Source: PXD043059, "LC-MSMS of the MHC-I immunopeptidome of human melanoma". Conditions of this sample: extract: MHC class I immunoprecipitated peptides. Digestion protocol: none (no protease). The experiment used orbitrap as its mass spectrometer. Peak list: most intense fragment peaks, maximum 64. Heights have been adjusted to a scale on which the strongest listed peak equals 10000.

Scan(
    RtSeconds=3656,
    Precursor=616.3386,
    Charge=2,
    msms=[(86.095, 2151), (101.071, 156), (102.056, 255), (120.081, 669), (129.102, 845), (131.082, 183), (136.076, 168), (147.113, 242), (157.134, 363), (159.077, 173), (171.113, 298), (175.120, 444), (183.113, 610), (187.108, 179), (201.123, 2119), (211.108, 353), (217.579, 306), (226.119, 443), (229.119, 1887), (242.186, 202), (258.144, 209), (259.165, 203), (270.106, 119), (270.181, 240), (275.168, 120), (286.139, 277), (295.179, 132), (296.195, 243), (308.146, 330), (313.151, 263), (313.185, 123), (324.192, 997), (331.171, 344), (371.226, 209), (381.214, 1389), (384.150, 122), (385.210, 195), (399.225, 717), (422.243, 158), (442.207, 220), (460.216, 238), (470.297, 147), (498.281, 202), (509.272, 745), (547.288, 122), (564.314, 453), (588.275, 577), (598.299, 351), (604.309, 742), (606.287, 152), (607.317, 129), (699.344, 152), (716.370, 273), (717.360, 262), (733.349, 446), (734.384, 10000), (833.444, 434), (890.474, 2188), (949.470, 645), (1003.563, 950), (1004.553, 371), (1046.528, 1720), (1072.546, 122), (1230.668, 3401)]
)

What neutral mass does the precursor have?
1230.663 Da [(m/z − 1.00728) × 2].

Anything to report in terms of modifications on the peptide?
None.

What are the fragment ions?
y1 +K 147.11
y2 +Q 275.17
y3 +F 422.24
y4 +S 509.27
y6 +PQ 734.38
y7 +V 833.44
y8 +G 890.47
y9 +I 1003.56
b2 +EV 229.12
b4 +IG 399.23
y1-H2O 129.10
y2-NH3 258.14
y6-H2O 716.37
y6-NH3 717.36
b2-H2O 211.11
b3-H2O 324.19
b4-H2O 381.21
a1 102.06
a2 201.12
int(IG) 171.11
int(PQ) 226.12
int(VIG) 270.18
int(PQS) 313.15
int(PQSFQ) 588.28
Imm-L/I 86.10
Imm-Q 101.07
Imm-F 120.08

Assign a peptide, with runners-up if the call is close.
EVIGVPQSFQK
Chance of being right: 0.99

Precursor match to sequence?
Against the calculated m/z of 616.3377, the error is +1.5 ppm.

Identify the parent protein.
BAG family molecular chaperone regulator 1 (BAG1, Q99933), residues 179 to 189.

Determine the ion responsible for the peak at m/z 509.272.
mz=509.272; ion=y4; description=the last 4 residues (SFQK), charge 1+